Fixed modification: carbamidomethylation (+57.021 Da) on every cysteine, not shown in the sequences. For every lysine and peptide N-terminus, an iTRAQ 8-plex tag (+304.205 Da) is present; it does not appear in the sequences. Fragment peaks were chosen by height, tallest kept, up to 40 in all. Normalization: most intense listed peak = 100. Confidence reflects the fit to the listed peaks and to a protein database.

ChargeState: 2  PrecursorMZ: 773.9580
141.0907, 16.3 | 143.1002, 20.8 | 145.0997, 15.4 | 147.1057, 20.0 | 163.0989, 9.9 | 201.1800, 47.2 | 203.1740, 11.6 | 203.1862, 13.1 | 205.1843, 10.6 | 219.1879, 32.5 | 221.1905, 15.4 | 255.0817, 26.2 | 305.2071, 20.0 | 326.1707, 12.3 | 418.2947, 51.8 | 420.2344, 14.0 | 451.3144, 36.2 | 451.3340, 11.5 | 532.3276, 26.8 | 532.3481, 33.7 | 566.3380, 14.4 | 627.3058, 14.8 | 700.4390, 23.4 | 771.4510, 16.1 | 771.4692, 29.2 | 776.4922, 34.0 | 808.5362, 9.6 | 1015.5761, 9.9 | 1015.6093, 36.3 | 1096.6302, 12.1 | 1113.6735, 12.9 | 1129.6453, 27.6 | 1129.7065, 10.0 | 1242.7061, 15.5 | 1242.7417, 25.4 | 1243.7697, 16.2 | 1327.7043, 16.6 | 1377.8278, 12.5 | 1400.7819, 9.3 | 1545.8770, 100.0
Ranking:
- INPAAPLDK (confidence 99%)
Theoretical neutral mass: 1545.9340 Da
Intensity explained: 35%
Backbone bonds with an ion: 6 of 8
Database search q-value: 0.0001
Order taken from the database: P3-A4, P6-L7
Matched peaks: 326.1707 -> internal PLD | 418.2947 -> b1 | 451.3144 -> y1 | 532.3481 -> b2 | 566.3380 -> y2 | 700.4390 -> b4 | 771.4692 -> b5 | 776.4922 -> y4 | 1015.6093 -> y7 | 1096.6302 -> b8 | 1129.6453 -> y8

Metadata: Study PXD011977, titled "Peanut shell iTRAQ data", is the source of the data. The analysed material came from Arachis hypogaea. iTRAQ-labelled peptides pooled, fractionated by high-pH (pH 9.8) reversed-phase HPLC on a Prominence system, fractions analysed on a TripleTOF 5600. Digestion: trypsin. Measured on TripleTOF 5600.